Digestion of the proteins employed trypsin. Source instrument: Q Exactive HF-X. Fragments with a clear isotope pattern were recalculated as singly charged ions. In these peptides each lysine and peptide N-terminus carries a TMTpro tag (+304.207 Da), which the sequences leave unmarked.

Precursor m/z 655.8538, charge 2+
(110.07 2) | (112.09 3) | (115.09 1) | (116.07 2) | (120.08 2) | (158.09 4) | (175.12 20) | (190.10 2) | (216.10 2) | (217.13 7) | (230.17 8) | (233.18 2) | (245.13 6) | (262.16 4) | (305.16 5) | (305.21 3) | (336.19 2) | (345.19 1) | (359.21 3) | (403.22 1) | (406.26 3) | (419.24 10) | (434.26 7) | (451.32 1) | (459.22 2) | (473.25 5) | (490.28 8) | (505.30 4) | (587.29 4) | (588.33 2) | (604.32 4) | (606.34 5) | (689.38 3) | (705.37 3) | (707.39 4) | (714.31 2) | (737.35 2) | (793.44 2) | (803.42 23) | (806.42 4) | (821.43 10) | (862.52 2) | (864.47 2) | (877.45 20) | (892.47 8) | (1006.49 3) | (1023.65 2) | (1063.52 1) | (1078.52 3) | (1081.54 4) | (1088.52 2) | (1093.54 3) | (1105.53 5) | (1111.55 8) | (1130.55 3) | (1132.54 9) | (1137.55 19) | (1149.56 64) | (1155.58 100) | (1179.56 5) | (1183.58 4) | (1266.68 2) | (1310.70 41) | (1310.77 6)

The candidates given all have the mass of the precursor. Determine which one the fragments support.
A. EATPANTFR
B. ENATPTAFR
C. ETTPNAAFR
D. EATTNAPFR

EATTNAPFR, candidate D. How many b and y ions does each candidate match? 7 for A, 3 for B, 3 for C and 13 for D.

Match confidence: 0.99
Ion assignments: y1 (175.12); y3 (419.24); y4 (490.28); y5 (604.32); y6 (705.37); y7 (806.42); y8 (877.45); b1 (434.26); b2 (505.30); b3 (606.34); b4 (707.39); b5 (821.43); b6 (892.47); y1-NH3 (158.09); y2-NH3 (305.16); y4-NH3 (473.25); y5-NH3 (587.29); b3-H2O (588.33); b4-H2O (689.38); b5-H2O (803.42); a1 (406.26); a5 (793.44); a6 (864.47); parent (1310.70); imm. R-NH3 (112.09); imm. F (120.08); intact tag (305.21)